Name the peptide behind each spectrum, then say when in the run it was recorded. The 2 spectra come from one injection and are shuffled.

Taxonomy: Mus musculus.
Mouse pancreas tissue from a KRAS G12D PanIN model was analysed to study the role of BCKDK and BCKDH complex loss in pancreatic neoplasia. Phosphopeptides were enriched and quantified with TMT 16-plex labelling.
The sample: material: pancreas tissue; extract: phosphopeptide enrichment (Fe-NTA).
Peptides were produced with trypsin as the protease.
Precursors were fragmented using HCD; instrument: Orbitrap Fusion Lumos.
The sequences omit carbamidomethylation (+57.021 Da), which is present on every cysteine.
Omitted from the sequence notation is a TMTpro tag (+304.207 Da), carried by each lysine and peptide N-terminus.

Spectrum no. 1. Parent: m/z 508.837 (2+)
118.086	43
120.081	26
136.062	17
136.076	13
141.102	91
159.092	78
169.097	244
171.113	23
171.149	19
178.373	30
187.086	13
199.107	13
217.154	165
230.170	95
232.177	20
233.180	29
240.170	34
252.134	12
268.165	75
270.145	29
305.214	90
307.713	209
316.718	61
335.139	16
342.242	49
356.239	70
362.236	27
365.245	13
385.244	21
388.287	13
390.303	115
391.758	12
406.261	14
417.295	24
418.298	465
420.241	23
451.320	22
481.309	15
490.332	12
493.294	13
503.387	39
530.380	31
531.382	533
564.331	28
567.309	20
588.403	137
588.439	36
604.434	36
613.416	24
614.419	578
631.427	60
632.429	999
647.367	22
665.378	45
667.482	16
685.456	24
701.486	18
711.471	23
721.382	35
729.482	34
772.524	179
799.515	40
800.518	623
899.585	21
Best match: LITPAVV
Reliability: 98%
Alternative assignments: none close
Annotated peaks:
118.086	y1+
141.102	internal PA-CO
169.097	internal PA
171.113	internal AV
199.107	internal TP
217.154	y2+
252.134	internal TPA-H2O
268.165	internal PAV
270.145	internal TPA
305.214	intact tag
385.244	y4+
390.303	a1+
418.298	b1+
503.387	a2+
531.382	b2+
604.434	a3+
614.419	b3-H2O+
632.429	b3+
701.486	a4+
711.471	b4-H2O+
729.482	b4+
772.524	a5+
800.518	b5+
899.585	b6+
Eluted at 114.7 min

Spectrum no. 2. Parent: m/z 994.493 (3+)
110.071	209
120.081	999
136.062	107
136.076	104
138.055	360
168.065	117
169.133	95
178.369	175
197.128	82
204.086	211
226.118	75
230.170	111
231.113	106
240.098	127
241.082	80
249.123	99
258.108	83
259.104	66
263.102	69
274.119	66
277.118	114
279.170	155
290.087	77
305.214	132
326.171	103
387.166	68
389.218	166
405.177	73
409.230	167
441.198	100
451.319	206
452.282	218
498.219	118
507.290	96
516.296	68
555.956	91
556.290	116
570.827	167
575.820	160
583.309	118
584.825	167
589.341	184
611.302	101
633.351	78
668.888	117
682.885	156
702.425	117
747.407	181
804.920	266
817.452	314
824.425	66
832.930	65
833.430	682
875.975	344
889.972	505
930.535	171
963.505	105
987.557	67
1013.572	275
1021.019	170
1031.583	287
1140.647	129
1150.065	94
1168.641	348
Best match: FHLDLTHPVEDGIFDSGNFEQFL
Reliability: 99%
Alternative assignments: none close
Annotated peaks:
110.071	imm(H)
120.081	imm(F)
169.133	internal PV-CO
197.128	internal PV
240.098	internal EQ-H2O
249.123	internal FE-CO
258.108	internal EQ
259.104	internal SGN
263.102	internal FD
277.118	internal FE
279.170	y2+
305.214	intact tag
326.171	internal PVE
387.166	internal FEQ-H2O
389.218	y3-H2O+
405.177	internal FEQ
409.230	b4++
441.198	internal PVED
452.282	b1+
498.219	internal PVEDG
507.290	b6-H2O++
516.296	b6++
575.820	b7-H2O++
584.825	b7++
589.341	b2+
611.302	internal PVEDGI
633.351	b8++
682.885	b9++
702.425	b3+
747.407	b10++
804.920	b11++
817.452	b4+
824.425	b12-H2O++
833.430	b12++
889.972	b13++
930.535	b5+
963.505	b14++
1013.572	b6-H2O+
1021.019	b15++
1031.583	b6+
1140.647	a7+
1150.065	b18++
1168.641	b7+
Eluted at 180.8 min